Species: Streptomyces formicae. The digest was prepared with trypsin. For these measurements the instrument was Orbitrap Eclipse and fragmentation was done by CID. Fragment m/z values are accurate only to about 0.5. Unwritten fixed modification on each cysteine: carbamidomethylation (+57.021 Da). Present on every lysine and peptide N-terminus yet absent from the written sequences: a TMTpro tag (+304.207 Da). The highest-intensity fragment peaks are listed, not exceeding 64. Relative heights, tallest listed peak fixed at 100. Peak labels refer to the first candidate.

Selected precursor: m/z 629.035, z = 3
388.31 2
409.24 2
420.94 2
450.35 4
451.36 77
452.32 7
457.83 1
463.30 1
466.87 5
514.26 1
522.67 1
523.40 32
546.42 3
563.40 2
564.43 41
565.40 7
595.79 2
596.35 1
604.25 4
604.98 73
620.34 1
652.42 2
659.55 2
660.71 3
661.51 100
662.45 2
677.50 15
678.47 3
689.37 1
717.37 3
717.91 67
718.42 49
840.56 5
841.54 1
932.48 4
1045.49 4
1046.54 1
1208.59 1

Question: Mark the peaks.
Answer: {"y1+ +K": 451.36, "y2+ +L": 564.43, "y3+ +L": 677.50, "y4+ +Y": 840.56, "b2+ +SA": 463.30, "b4+ +PE": 689.37, "b7+ +GAD": 932.48, "b7++": 466.87, "b8+ +L": 1045.49, "b8++": 523.40, "b9+ +Y": 1208.59, "b9++": 604.98, "b10++ +L": 661.51, "b11++ +L": 717.91, "y2-H2O+": 546.42, "y1+ M+1": 452.32, "y2+ M+1": 565.40, "y3+ M+1": 678.47, "y4+ M+1": 841.54, "b8+ M+1": 1046.54}

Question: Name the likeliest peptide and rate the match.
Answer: SAPEGADLYLLK
Chance of being right: 99%

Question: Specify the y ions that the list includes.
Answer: y1, y2, y3 and y4.

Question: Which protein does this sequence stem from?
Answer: O-methyltransferase, family 2 (KY5_6801, A0A291QJB7), residues 234 to 245.

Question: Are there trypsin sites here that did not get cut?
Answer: No.

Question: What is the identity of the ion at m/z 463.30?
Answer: m/z: 463.30 | Ion: b2+ | Description: the first 2 residues (SA), charge 1+